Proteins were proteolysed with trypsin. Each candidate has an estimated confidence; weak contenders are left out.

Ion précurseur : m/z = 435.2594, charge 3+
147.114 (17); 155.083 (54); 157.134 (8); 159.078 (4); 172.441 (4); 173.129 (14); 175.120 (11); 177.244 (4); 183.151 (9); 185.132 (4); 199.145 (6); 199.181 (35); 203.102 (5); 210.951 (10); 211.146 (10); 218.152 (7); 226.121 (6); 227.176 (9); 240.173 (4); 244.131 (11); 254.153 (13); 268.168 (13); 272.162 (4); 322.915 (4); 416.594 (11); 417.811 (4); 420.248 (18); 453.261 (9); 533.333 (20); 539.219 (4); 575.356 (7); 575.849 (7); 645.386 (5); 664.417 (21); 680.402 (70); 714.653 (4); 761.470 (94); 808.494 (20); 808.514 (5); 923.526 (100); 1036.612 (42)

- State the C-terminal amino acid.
  Residue: lysine (K).

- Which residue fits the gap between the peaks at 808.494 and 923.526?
  The gap equals 115.032 and corresponds to asparagine (N) with deamidation, which has a residue mass of 115.027.

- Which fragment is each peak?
  147.114 y1
218.152 y2
420.248 y4
533.333 y5
680.402 y6
808.494 y7
923.526 y8
1036.612 y9
575.356 y10++
155.083 b2
268.168 b3
453.261 y8-H2O++
240.173 a3
183.151 PL-CO internal
199.181 LL-CO internal
211.146 PL internal
227.176 LL internal
244.131 N[Deamidated]K internal

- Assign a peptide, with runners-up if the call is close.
  GPLLN[Deamidated]KFLTTAK
Assignment confidence: 99%

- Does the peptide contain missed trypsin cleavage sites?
  The peptide has 1, after K6.

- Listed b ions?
  b2 and b3.

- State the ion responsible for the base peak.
  Peak m/z 923.526 -> y8: the last 8 residues (NKFLTTAK), charge 1+.

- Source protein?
  Complement C3 (C3, P01024), residues 1204 to 1215.